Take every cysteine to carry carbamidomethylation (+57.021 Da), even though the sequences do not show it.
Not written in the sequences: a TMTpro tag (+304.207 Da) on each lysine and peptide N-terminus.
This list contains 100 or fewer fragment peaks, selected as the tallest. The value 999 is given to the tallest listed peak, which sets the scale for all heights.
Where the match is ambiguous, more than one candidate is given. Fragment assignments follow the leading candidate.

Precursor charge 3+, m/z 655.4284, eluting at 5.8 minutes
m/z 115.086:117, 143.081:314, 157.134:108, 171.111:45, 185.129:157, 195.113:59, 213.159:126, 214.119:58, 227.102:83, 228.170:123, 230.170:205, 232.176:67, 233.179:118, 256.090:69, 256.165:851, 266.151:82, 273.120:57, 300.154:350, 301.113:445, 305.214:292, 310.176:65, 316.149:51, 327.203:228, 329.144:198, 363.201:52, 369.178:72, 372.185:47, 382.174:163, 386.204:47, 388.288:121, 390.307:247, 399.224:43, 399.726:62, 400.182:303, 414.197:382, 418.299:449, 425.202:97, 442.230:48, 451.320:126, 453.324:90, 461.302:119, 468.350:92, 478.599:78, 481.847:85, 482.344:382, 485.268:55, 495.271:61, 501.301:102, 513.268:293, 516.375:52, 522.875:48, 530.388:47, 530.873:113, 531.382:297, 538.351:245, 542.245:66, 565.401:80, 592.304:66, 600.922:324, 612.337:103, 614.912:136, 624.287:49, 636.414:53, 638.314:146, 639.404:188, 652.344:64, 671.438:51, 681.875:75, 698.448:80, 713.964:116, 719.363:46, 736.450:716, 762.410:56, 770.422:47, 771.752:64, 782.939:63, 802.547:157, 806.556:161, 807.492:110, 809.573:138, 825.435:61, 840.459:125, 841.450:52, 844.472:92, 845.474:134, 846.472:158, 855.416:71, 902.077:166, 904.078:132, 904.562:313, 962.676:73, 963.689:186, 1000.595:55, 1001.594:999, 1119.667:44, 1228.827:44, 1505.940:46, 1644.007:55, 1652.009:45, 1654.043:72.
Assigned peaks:
ion	m/z
y1	451.320
y2	538.351
y3	639.404
y4	736.450
y5	807.492
y7	1001.594
y7²⁺	501.301
b1	418.299
b2	531.382
b3	963.689
b3²⁺	482.344
b4²⁺	530.873
b6	1228.827
b6²⁺	614.912
b8²⁺	713.964
a1	390.307
internal PPA	266.151
internal PPAP	363.201
internal KPPA	698.448
tag ion	305.214
Match: LIKPPAPTSK
Assignment confidence: 99%
Next best: nothing close
PTMs: only the fixed ones
Precursor error: -0.9 ppm
Explained intensity: 34%
Backbone bonds with an ion: 9 of 9
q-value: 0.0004
Protein match: E3 ubiquitin-protein ligase UBR4 (UBR4, Q5T4S7)
Location: 4023-4032
Taxon: Homo sapiens
Precursor neutral mass: 1963.263 Da
Residues whose order the peaks leave open: none

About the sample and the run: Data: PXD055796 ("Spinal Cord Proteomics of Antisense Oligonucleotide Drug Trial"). The origin of the sample is Homo sapiens. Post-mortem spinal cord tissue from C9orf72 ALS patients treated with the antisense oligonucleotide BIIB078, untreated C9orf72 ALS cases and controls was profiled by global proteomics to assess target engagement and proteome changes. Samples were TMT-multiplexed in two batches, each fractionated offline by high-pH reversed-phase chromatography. Recorded for this sample: run type: fraction series; material: spinal cord tissue; extract: high-pH reversed-phase peptide fraction; fraction: 54. The peptides come from proteins digested with trypsin. The mass spectrometer used was Orbitrap Astral, with HCD as the fragmentation method.